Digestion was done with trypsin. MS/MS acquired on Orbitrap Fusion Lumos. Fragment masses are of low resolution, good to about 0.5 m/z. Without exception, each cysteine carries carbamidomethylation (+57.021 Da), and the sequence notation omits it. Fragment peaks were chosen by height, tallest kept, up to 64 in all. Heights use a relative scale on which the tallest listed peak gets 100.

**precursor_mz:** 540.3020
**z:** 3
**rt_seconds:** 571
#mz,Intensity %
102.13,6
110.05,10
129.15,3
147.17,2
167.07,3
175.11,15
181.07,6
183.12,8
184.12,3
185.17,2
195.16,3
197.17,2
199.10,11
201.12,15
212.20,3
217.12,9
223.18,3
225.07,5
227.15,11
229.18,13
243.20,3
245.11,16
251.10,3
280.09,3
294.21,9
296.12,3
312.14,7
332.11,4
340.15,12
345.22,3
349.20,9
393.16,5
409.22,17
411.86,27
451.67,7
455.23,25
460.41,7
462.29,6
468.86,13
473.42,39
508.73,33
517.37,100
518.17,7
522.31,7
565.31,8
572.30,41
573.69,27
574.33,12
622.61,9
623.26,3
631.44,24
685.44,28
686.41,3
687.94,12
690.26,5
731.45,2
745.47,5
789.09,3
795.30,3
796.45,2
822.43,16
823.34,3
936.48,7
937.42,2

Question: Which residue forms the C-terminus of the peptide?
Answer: R = arginine.

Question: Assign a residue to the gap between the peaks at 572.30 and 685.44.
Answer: They sit 113.14 apart, and that matches leucine or isoleucine (L/I) (residue mass 113.08).

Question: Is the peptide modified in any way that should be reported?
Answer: Modifications to report: none.

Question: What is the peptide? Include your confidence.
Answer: EDLDLPNHLVGLKR - 99%

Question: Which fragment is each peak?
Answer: 175.11 (y1), 473.42 (y4), 572.30 (y5), 685.44 (y6), 822.43 (y7), 411.86 (y7++), 936.48 (y8), 468.86 (y8++), 517.37 (y9++), 631.44 (y11++), 687.94 (y12++), 745.47 (y13++), 245.11 (b2), 622.61 (y11-H2O++), 227.15 (b2-H2O), 340.15 (b3-H2O), 102.13 (a1), 217.12 (a2), 455.23 (b4-H2O or y4-H2O), 573.69 (b10++ or y10++), 110.05 (imm H), 686.41 (y6 iso1), 823.34 (y7 iso1), 937.42 (y8 iso1)

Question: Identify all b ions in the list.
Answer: b2.

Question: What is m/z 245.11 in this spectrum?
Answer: m/z: 245.11 | Ion: b2 | Description: the first 2 residues (ED), charge 1+